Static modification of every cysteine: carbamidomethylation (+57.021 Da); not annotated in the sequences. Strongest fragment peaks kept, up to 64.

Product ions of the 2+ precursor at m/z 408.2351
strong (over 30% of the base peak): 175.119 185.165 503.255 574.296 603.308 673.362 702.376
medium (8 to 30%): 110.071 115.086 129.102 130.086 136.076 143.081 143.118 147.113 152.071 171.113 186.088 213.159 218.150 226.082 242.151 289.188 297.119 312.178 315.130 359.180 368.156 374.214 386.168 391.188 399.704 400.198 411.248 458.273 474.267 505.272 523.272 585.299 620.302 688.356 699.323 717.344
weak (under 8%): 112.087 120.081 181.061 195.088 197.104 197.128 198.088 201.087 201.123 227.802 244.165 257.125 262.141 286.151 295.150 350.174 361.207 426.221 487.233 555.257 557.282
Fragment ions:
y1-H2O: 129.10
y1-NH3: 130.09
y1: 147.11
a2: 185.17
y2-NH3: 201.12
b2: 213.16
y2: 218.15
GQA internal: 257.13
y3: 289.19
EGQ-H2O internal: 297.12
EGQ internal: 315.13
EGQA internal: 386.17
y5: 474.27
y6-H2O: 585.30
y6: 603.31
y7: 702.38
Assignment: IVEGQAAK, almost certain
Modified residues: none; Calculated monoisotopic mass: 814.4549 Da; Intensity explained: 37%; Protein's organism: Mus musculus; Precursor neutral mass: 814.456 Da; Residues whose order the peaks leave open: G4-Q5

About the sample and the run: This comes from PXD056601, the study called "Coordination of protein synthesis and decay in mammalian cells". The sample was obtained from Mus musculus. Proteolysis was carried out with trypsin. Acquisition details: instrument Orbitrap Exploris 480, fragmentation HCD.